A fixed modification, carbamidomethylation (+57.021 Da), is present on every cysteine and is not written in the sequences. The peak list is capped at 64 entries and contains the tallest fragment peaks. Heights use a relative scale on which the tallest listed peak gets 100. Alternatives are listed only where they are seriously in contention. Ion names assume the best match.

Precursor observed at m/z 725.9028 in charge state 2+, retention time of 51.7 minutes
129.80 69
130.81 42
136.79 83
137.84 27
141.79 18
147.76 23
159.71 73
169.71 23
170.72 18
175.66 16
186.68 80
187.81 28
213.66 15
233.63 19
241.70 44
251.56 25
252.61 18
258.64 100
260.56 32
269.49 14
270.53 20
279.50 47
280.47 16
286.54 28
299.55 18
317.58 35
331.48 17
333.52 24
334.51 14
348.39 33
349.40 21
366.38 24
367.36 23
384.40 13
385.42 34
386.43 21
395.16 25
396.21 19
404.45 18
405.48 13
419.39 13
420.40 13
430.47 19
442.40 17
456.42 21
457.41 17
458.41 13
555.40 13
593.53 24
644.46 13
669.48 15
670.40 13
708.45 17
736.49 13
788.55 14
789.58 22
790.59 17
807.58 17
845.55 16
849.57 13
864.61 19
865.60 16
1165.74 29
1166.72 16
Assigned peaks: 260.56: y2+ +KL, 317.58: y3+ +G, 430.47: y4+ +L, 593.53: y5+ +Y, 286.54: b2+ +WV, 644.46: b5+ +DDK, 299.55: y3-H2O+, 258.64: a2+
Best hit: WVDDKTIYLGKL (firm)
Modified residues: none
Cleavages seen: 6 of 11
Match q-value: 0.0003
Source protein: Reiske iron-sulfur protein, mitochondrial (Tb09.211.4700, Q38D40)
Species: Trypanosoma brucei

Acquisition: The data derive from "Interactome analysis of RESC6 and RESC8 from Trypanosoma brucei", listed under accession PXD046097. The sample material stems from Trypanosoma brucei. Recorded for this sample: strain: procyclic form 29-13; material: mitochondrial extract; extract: streptavidin pulldown of biotinylated proteins; genotype: RESC6-TurboID, RESC14 RNAi. Digested with trypsin. The peptide ions were fragmented by HCD; the mass spectrometer was Orbitrap Fusion Lumos. Fragment tolerance: 0.5 m/z.